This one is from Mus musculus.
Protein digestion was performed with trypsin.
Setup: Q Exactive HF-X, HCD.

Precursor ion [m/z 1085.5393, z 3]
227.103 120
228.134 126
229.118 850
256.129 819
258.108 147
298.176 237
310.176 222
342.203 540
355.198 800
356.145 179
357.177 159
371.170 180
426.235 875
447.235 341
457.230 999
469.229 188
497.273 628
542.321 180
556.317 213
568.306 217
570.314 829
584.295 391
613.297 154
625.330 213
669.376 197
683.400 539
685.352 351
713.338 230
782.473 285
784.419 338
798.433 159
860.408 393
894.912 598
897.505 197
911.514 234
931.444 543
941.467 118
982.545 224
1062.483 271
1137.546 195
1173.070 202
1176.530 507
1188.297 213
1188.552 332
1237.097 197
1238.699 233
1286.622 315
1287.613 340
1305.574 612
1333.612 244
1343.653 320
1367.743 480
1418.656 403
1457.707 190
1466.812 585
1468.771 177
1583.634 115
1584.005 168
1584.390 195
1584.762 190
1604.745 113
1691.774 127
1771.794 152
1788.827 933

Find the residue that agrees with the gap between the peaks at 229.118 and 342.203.
Delta = 113.085; match: leucine or isoleucine (L/I) (residue mass 113.084).

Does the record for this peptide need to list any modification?
No modifications to list.

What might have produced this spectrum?
1. DLLDLLVEAKQEVPSWLENMAFEHHYK (very strong, 99%)

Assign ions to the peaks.
229.118 b2; 258.108 QE internal; 310.176 y2; 342.203 b3; 357.177 y5++; 371.170 PSW internal; 447.235 y3; 457.230 b4; 542.321 a5; 570.314 b5; 584.295 y4; 613.297 PSWLE internal; 683.400 b6; 713.338 y5; 782.473 b7; 860.408 y6; 894.912 y14++; 911.514 b8; 931.444 y7; 982.545 b9; 1062.483 y8; 1176.530 y9; 1237.097 y20++; 1238.699 b11; 1286.622 y21++; 1305.574 y10; 1367.743 b12; 1418.656 y11; 1466.812 b13; 1604.745 y12; 1691.774 y13; 1771.794 y14-NH3; 1788.827 y14

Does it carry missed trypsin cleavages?
Cleavage was missed after K10, for a total of 1.

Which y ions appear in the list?
y2, y3, y4, y5, y6, y7, y8, y9, y10, y11, y12, y13, y14, y20 and y21.

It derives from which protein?
Putative ATP-dependent RNA helicase Pl10 (D1Pas1, P16381), residues 554 to 580; number of other genes with the same peptide: 1.

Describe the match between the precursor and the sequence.
The theoretical m/z is 1085.5445, which gives an error of -4.8 ppm.